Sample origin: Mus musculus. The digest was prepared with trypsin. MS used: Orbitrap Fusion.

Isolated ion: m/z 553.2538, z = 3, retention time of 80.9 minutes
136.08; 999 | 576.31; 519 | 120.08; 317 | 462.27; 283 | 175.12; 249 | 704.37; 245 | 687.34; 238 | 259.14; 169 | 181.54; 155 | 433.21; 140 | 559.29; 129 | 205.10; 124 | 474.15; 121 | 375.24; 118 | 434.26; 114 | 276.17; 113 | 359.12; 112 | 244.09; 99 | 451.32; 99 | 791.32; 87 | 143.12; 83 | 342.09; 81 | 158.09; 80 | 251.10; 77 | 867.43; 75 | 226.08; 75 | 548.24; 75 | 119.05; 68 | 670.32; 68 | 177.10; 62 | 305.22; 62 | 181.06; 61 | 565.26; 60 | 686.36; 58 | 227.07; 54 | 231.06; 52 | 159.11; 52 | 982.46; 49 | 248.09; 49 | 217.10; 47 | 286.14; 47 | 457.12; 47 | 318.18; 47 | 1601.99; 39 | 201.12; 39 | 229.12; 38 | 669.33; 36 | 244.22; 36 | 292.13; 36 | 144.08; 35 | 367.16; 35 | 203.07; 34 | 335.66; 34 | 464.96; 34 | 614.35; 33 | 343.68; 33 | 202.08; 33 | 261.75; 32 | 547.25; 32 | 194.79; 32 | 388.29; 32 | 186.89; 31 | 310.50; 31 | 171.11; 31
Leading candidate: FGIDDQDYQNSVTR [0.99]
Formula: C70H104N20O27
Theoretical neutral mass: 1656.7380 Da
Intensity explained: 76%
Taxon: Mus musculus
Order not shown by the fragments: F1-G2
Ion assignments:
136.08: imm Y
576.31: y5
120.08: imm F
462.27: y4
175.12: y1
704.37: y6
687.34: y6-NH3
259.14: y2-NH3
433.21: b4
559.29: y5-NH3
205.10: b2
474.15: internal DDQD
375.24: y3
276.17: y2
359.12: internal DDQ
244.09: internal DQ
791.32: b7
143.12: internal GI-CO
158.09: y1-NH3
867.43: y7
548.24: b5
177.10: a2
686.36: y6-H2O
231.06: internal DD
982.46: y8
286.14: internal GID
318.18: b3
201.12: internal VT
229.12: internal ID
292.13: internal YQ
203.07: internal DD-CO
343.68: y6-H2O^2
202.08: internal NS
547.25: parent-H2O^3
171.11: internal GI